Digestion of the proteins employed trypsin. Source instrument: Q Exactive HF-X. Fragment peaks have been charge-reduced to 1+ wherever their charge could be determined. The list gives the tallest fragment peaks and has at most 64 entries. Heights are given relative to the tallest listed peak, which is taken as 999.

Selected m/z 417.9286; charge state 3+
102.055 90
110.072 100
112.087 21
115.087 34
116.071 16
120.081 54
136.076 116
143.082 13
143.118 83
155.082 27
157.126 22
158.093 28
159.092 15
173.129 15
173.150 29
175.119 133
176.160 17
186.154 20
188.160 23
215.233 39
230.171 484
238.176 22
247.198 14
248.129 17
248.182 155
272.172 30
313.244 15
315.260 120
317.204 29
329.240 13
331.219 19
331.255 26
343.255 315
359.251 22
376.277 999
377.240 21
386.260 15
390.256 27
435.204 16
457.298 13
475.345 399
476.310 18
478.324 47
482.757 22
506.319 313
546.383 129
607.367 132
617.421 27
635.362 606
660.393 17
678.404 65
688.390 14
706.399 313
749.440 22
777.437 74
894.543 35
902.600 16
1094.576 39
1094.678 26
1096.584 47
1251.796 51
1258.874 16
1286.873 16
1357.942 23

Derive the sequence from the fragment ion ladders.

Precursor at m/z 417.9286 and 3+, hence neutral mass 1250.764 Da.

y series, C-terminal end first, starting from the mass of water plus a proton (19.018):
y1 376.277: +357.259 = K(+229.16)
y2 475.345: +99.068 = V
y3 546.383: +71.038 = A
y4 617.421: +71.038 = A
From the last y ion to the intact peptide (MH+): 634.35 = an unresolved gap

Series: b; read from: N-terminus; start: a proton (1.007):
b1 343.255: +342.248 = L/I with the terminal +229.16
b2 506.319: +163.064 = Y
b3 635.362: +129.043 = E
b4 706.399: +71.037 = A
b5 777.437: +71.038 = A
From the final b ion to the full peptide (MH+, water subtracted): 456.32 = maybe K(+229.16) + V; order not shown

The match is the peptide [TMT6plex]-LYEAAVK[TMT6plex]. Its calculated mass is 1250.764 Da. The mass differences alone cannot distinguish L from I.

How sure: almost certain, 99%
Assignments: 102.055 (E immonium), 115.087 (int AA-CO), 136.076 (Y immonium), 143.082 (int AA), 230.171 (tag ion), 238.176 (y2^2+), 315.260 (a1), 343.255 (b1), 359.251 (y1-NH3), 376.277 (y1), 475.345 (y2), 478.324 (a2), 506.319 (b2), 546.383 (y3), 607.367 (a3), 617.421 (y4), 635.362 (b3), 678.404 (a4), 688.390 (b4-H2O), 706.399 (b4), 749.440 (a5), 777.437 (b5)